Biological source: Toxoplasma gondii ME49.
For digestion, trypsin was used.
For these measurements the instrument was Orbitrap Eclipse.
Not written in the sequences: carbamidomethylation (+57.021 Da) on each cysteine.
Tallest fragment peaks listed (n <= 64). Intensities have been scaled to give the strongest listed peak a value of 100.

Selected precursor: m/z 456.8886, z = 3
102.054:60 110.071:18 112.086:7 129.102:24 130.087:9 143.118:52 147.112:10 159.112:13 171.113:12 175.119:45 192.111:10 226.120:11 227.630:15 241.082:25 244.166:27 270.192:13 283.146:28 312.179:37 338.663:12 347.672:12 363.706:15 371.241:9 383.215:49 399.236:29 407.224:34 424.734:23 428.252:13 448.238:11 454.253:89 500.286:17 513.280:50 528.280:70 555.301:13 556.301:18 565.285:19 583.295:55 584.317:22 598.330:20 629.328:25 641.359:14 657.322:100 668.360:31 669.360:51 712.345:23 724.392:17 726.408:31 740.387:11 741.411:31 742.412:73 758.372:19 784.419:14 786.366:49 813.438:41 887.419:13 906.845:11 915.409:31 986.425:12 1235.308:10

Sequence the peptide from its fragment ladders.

Precursor m/z 456.8886 at 3+ works out to 1367.644 Da neutral mass.

With water plus a proton (19.018) as the starting point, the y ladder from the C-terminus reads:
y1 175.119: +156.101 = R
y2 312.179: +137.060 = H
y3 383.215: +71.036 = A
y4 454.253: +71.038 = A
y5 583.295: +129.042 = E
y6 712.345: +129.050 = E
From the end of the y ladder to the whole peptide (MH+): 656.31 = residues not identified by this step

We read the b series from the N-terminus, starting from a proton (1.007):
b2 270.192: +269.185 = a gap that may be L/I + R (this step gives no order)
b3 399.236: +129.044 = E
b4 528.280: +129.044 = E
b5 657.322: +129.042 = E
b6 786.366: +129.044 = E
b7 915.409: +129.043 = E

Sequence with mass gaps: {269.185}EEEEEAAHR.

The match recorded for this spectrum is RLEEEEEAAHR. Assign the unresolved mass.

- RL: calculated 269.185, observed 269.185
Its calculated mass is 1367.643 Da, and the precursor gives 1367.644.

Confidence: almost certain
Interpreted peaks: [(102.054, "imm E"), (110.071, "imm H"), (112.086, "imm R-NH3"), (175.119, "y1"), (192.111, "y3^2"), (227.630, "y4^2"), (270.192, "b2"), (283.146, "y5-H2O^2"), (312.179, "y2"), (347.672, "y6-H2O^2"), (371.241, "a3"), (383.215, "y3"), (399.236, "b3"), (454.253, "y4"), (500.286, "a4"), (528.280, "b4"), (565.285, "y5-H2O"), (583.295, "y5"), (629.328, "a5"), (657.322, "b5"), (712.345, "y6"), (758.372, "a6"), (786.366, "b6"), (915.409, "b7")]